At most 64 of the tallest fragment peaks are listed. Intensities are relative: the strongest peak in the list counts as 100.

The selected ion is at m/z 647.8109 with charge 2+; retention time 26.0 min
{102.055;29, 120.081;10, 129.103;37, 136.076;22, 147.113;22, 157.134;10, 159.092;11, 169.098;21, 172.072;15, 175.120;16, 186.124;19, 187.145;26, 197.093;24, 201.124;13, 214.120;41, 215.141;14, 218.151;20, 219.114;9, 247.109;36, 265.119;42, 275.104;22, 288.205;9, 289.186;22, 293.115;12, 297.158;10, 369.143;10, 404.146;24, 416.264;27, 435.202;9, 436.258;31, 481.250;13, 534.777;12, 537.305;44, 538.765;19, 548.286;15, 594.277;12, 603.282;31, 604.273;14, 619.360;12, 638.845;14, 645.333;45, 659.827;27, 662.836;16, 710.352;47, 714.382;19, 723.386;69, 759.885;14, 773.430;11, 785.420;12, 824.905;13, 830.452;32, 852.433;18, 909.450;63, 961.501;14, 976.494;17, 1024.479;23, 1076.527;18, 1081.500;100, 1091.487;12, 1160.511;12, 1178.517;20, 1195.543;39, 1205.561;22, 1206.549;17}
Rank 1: VNGDGEWTFAAK - 99%
Calculated mass: 1293.5990 Da
Error: +6.4 ppm
What each peak is: y1 147.113 | y2 218.151 | y3 289.186 | y4 436.258 | y5 537.305 | y6 723.386 | y7 852.433 | y8 909.450 | y9 1024.479 | y10 1081.500 | y11 1195.543 | b2 214.120 | y1-H2O 129.103 | y2-NH3 201.124 | y11-NH3 1178.517 | b2-NH3 197.093 | b4-NH3 369.143 | a2 186.124 | int NG 172.072 | int FA 219.114 | int WTF 435.202 | immonium E 102.055 | immonium F 120.081 | immonium W 159.092

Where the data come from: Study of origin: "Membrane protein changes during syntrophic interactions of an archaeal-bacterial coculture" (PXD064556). Species listed for the study: Nitratidesulfovibrio vulgaris str. Hildenborough and Methanococcus maripaludis S2. Sample details: material: whole cells; medium: CCMA medium, anaerobic, 37 °C; time: stationary phase. Digested with trypsin. Setup: Orbitrap Exploris 480, HCD.